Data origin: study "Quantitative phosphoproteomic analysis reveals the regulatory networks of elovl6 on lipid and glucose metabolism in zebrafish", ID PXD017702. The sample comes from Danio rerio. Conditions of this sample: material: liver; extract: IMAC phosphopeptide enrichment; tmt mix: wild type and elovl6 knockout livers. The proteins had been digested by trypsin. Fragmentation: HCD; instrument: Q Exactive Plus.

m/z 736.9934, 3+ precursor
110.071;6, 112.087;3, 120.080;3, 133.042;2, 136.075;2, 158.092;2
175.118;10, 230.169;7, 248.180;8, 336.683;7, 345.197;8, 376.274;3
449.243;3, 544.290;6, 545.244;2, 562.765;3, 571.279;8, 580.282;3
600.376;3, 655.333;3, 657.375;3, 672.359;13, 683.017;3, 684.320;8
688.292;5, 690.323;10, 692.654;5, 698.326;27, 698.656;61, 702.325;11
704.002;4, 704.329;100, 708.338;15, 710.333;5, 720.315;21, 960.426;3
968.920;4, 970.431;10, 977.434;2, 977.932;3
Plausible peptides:
1) [TMT6plex]-GGGRDS[Phospho]REDFDQSGGGFR - probable
PTMs: a TMT 6/10/11-plex tag on the N-terminus and phosphorylation on S6 | Formula: C84[13C]4H135N29[15N]O35P | Share of listed intensity explained: 56% | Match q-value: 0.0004 | Protein match: Eukaryotic translation initiation factor 4H (eif4h, F1QYM4) | Position in protein: 147-164 | Neutral mass: 2207.958 Da | Residues the ladder does not order: G1-D5, S6-D9, F10-D11, S13-F17
Peak identities: Imm-R-NH3 at 112.09, Imm-F at 120.08, y(1)-NH3 at 158.09, y(1) at 175.12, tag ion at 230.17, b(5)++ at 336.68, b(7)-H3PO4++ at 449.24, b(9)-H3PO4++ at 571.28, y(6) at 580.28, b(5)-NH3 at 655.33, b(5) at 672.36, y(7)-H2O at 690.32, b(11)-H3PO4++ at 702.33, parent-H3PO4+++ at 704.33, y(7) at 708.34, y(13)-H3PO4++ at 720.32, y(9) at 970.43